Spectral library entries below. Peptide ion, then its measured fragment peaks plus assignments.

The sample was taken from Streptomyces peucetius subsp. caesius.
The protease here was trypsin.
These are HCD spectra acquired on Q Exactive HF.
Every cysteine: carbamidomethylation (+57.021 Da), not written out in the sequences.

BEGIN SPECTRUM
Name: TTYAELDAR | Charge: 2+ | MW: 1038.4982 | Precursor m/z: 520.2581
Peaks
72.0814 = 8%
74.0606 = 16% = a1+
79.4029 = 4%
84.0447 = 5% = Imm-E-H2O
84.0815 = 7%
86.0969 = 8% = Imm-L/I
103.8022 = 4%
112.0761 = 13%
129.1025 = 14%
130.0864 = 66%
136.0759 = 100% = Imm-Y
141.0658 = 7%
157.0975 = 28%
158.0932 = 5% = y1-NH3+
159.0768 = 7%
175.1056 = 52% = a2+
175.1208 = 15% = y1+
177.3013 = 5%
185.0915 = 21% = b2-H2O+
203.1025 = 26% = b2+
207.1129 = 19% = internal-YA-CO
225.3163 = 12%
235.1079 = 9% = internal-YA
237.1229 = 19%
246.1300 = 6%
246.1566 = 91% = y2+
247.1570 = 7%
276.1341 = 10%
301.4892 = 4%
301.5225 = 7%
348.1551 = 15% = b3-H2O+
361.1819 = 11% = y3+
364.1510 = 8% = internal-YAE
474.2670 = 22% = y4+
538.1122 = 5%
603.3123 = 31% = y5+
674.3464 = 62% = y6+
677.3717 = 7%
837.4109 = 53% = y7+
END SPECTRUM
Estimated confidence: 0.99

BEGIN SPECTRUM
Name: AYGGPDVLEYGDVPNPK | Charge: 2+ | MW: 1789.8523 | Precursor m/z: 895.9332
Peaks
129.1025 = 70% = y1-H2O+
130.0873 = 14% = y1-NH3+
136.0758 = 47% = Imm-Y
141.1023 = 17%
143.1185 = 14%
147.1129 = 29% = y1+
171.1134 = 14%
175.1192 = 26%
207.1130 = 37% = a2+
212.1029 = 20% = internal-PN
213.0870 = 32% = internal-PD
235.1097 = 15% = b2+
244.1658 = 62% = y2+
259.0953 = 13%
270.1085 = 20% = internal-GPD
276.1708 = 13%
300.1559 = 20%
312.1555 = 23% = internal-PDV
315.2020 = 21%
327.1302 = 26% = internal-GGPD
341.1842 = 19% = y3-NH3+
420.2126 = 13%
438.2368 = 14% = y4-NH3+
455.2629 = 100% = y4+
554.3373 = 33% = y5+
617.3433 = 16%
693.3298 = 15%
726.3817 = 26% = y7+
878.4944 = 26%
889.4438 = 41% = y8+
1018.4846 = 44% = y9+
1021.4990 = 19%
1022.4954 = 23%
1023.5146 = 15%
1108.5930 = 17%
1131.5712 = 68% = y10+
1230.6438 = 14% = y11+
1235.6239 = 14%
1236.6285 = 15%
1378.6821 = 14%
END SPECTRUM
Estimated confidence: 0.99

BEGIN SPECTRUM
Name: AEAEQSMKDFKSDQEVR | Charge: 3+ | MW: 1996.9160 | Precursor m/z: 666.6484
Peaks
147.1131 = 11%
155.0815 = 41%
157.0973 = 37%
173.0923 = 78% = a2+
175.1196 = 37% = y1+
183.1137 = 15%
200.1036 = 11%
201.0872 = 100% = b2+
212.1394 = 28%
224.1063 = 25%
228.1350 = 48%
240.1337 = 22%
258.1447 = 11%
271.1767 = 15%
272.1241 = 19% = b3+
274.1885 = 41% = y2+
368.1958 = 14%
461.2705 = 18%
504.7599 = 12% = y8++
531.2901 = 50% = y4+
574.3577 = 24%
626.3203 = 13% = y10++
646.3132 = 16% = y5+
703.3964 = 19%
733.3481 = 71% = y6+
747.3645 = 20%
790.8795 = 24% = y13-NH3++
802.4707 = 26%
861.4444 = 19% = y7+
899.4280 = 25% = y15++
899.9166 = 25%
931.5029 = 18%
988.5120 = 21%
990.4219 = 14% = b9+
1008.5058 = 24% = y8+
1032.5712 = 23%
1033.5515 = 16%
1103.5825 = 12%
1123.5405 = 29% = y9+
1154.5762 = 20%
END SPECTRUM
Estimated confidence: 0.99

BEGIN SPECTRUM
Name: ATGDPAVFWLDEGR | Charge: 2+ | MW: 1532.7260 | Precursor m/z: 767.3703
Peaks
110.0718 = 19%
120.0811 = 16% = Imm-F
127.0871 = 13%
129.1025 = 26%
136.0762 = 16%
141.1025 = 27% = internal-PA-CO
145.0973 = 28% = a2+
159.0920 = 11% = Imm-W
169.0974 = 62% = internal-PA
173.0925 = 40% = b2+
175.1193 = 44% = y1+
183.1128 = 15%
187.0716 = 14% = internal-EG
199.1811 = 13%
201.1237 = 26% = internal-LD-CO
212.1034 = 21% = b3-H2O+
224.1819 = 12%
229.1182 = 11% = internal-LD
232.1402 = 30% = y2+
240.1348 = 14%
268.1658 = 39% = internal-PAV
272.1721 = 13%
274.1032 = 17% = internal-TGD
290.1465 = 19%
345.1418 = 17% = b4+
361.1832 = 100% = y3+
476.2099 = 49% = y4+
513.2308 = 13% = b6+
589.2949 = 28% = y5+
707.3831 = 11%
775.3746 = 37% = y6+
794.4174 = 27%
907.5019 = 16%
922.4442 = 76% = y7+
947.4839 = 15%
1008.5569 = 32%
1021.5125 = 27% = y8+
1092.5553 = 15% = y9+
1178.6587 = 11%
1189.6042 = 48% = y10+
END SPECTRUM
Estimated confidence: 0.99